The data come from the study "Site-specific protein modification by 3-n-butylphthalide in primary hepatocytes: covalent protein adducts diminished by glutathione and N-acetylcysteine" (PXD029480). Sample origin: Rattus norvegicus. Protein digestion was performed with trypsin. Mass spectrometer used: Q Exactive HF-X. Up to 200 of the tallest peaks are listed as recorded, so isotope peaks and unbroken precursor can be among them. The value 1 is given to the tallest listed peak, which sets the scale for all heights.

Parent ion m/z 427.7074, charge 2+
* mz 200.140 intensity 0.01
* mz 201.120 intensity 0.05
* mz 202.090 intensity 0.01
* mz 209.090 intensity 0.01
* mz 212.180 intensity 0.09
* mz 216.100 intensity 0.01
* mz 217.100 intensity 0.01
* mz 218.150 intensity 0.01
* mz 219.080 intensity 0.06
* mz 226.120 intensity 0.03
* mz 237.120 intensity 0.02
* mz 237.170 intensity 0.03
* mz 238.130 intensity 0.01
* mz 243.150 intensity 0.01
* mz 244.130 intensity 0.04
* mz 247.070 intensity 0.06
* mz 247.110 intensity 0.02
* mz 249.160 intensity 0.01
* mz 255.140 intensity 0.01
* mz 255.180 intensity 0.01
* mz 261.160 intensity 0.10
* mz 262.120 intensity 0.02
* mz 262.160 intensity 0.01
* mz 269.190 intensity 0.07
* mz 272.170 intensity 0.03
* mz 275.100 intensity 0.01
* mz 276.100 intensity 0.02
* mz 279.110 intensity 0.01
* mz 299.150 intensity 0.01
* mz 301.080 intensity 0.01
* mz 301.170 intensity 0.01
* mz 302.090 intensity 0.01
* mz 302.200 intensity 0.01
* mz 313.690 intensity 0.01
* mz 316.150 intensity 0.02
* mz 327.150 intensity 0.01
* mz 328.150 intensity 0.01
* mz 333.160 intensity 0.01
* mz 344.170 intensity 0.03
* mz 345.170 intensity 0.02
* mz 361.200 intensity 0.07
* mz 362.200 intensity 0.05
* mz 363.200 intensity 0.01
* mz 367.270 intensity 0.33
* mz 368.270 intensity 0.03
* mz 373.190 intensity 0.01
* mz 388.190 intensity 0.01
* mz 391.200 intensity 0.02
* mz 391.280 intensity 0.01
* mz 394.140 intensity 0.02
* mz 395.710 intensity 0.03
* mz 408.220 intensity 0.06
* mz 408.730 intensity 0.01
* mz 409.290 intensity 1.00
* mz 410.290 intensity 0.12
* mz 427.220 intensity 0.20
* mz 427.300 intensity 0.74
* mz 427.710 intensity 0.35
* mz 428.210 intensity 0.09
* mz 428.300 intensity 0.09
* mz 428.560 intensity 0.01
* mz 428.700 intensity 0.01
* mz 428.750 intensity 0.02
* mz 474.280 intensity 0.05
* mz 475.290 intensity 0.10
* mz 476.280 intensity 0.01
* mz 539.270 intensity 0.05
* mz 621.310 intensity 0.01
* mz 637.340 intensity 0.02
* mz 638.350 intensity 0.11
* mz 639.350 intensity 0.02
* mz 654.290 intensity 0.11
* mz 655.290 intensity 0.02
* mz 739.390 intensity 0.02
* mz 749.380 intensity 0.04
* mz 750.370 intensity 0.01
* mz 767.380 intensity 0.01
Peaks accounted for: 261.160 (y2), 408.220 (y3), 539.270 (y4), 654.290 (y5), 767.380 (y6), 201.120 (b2), 316.150 (b3), 244.130 (y2-NH3), 391.200 (y3-NH3), 749.380 (y6-H2O), 427.710 (parent(2+)), 428.210 (parent(2+) M+1), 655.290 (y5 M+1)
First choice: SLDMFNK
Est. probability: 0.95
Alternatives: none in contention
Formula: C37H59N9O12S
Theoretical neutral mass: 853.4004 Da
Error: -0.2 ppm
Cleavages seen: 5 of 6
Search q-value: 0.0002
Organism: Rattus norvegicus
Peptide ends: one end was not made by the enzyme
Order not shown by the fragments: N6-K7